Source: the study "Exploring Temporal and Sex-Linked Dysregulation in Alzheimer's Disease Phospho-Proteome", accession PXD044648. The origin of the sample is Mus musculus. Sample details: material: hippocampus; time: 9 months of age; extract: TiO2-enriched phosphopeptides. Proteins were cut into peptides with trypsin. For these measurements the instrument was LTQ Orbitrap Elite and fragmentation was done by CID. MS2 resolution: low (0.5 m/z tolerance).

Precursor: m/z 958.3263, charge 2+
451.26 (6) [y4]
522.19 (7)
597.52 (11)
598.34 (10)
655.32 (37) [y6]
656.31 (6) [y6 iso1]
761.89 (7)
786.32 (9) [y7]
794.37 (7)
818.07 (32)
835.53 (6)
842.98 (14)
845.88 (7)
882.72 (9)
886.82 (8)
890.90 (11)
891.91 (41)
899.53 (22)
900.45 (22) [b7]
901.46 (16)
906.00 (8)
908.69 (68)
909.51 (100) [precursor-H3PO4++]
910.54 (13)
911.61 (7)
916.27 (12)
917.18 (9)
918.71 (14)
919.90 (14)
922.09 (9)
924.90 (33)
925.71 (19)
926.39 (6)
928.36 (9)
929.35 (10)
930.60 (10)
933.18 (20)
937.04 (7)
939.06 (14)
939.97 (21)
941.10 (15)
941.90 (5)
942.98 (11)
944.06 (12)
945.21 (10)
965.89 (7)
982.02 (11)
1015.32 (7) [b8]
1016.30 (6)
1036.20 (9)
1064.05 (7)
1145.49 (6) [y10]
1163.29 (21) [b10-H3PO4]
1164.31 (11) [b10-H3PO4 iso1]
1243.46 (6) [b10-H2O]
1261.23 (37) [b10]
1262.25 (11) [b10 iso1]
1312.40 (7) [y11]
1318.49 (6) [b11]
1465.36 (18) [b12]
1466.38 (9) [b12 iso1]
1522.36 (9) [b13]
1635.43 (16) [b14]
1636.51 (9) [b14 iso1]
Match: EESEES[Phospho]EDDMGFGLFD [toss-up]; EES[Phospho]EESEDDMGFGLFD [long shot]; EESEES[Phospho]DEDMGFGLFD [long shot]
Source protein: Large ribosomal subunit protein P1 (Rplp1, P47955)
Species: Mus musculus
Neutral mass: 1914.638 Da